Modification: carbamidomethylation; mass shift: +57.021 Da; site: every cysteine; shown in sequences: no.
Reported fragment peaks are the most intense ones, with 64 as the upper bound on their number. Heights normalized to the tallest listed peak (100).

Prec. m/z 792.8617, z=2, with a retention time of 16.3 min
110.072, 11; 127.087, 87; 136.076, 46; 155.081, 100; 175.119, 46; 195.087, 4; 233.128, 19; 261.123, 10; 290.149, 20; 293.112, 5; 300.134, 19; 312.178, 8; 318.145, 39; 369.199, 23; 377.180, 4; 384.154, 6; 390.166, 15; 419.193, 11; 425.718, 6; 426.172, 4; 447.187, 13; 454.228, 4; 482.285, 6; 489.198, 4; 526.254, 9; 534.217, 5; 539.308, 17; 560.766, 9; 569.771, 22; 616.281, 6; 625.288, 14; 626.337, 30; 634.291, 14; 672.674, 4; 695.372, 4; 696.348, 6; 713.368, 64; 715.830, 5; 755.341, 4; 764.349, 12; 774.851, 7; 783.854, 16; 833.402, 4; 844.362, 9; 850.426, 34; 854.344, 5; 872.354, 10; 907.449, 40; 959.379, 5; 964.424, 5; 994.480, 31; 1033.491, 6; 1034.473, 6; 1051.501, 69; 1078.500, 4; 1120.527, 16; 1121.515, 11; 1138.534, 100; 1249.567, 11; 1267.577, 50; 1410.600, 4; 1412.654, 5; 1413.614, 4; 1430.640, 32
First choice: GPYESGSGHSSGLGHR (almost certain, 99%)
PTMs: none; Backbone bonds with an ion: 15 of 15; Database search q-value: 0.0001; Source protein: Hornerin (HRNR, Q86YZ3); Protein's organism: Homo sapiens; Neutral mass: 1583.709 Da; Order taken from the database: none
Peak assignments:
imm(H) 110.072
a2 127.087
imm(Y) 136.076
b2 155.081
y1 175.119
int(GH) 195.087
int(PY-CO) 233.128
int(PY) 261.123
a3 290.149
int(YE) 293.112
b3-H2O 300.134
y2 312.178
b3 318.145
y3 369.199
int(PYE) 390.166
a4 419.193
y8²⁺ 425.718
b4 447.187
y9²⁺ 454.228
y4 482.285
y11²⁺ 526.254
b5 534.217
y5 539.308
y12-H2O²⁺ 560.766
y12²⁺ 569.771
y13-H2O²⁺ 625.288
y6 626.337
y13²⁺ 634.291
y7-NH3 696.348
y7 713.368
y14²⁺ 715.830
y15-H2O²⁺ 755.341
y15²⁺ 764.349
p-H2O²⁺ 783.854
y8-NH3 833.402
a9 844.362
y8 850.426
b9-H2O 854.344
b9 872.354
y9 907.449
b10 959.379
y10 994.480
y11-H2O 1033.491
y11-NH3 1034.473
y11 1051.501
y12-H2O 1120.527
y12-NH3 1121.515
y12 1138.534
y13-H2O 1249.567
y13 1267.577
b15 1410.600
y14-NH3 1413.614
y14 1430.640

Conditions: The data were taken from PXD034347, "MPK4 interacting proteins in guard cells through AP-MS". Sample organism: Arabidopsis thaliana. The sample: treatment: bait: anti-FLAG immunoprecipitation; extract: anti-FLAG immunoprecipitate. Proteins were subjected to digestion with trypsin. Mass spectrometer: Q Exactive. Fragmentation method: HCD.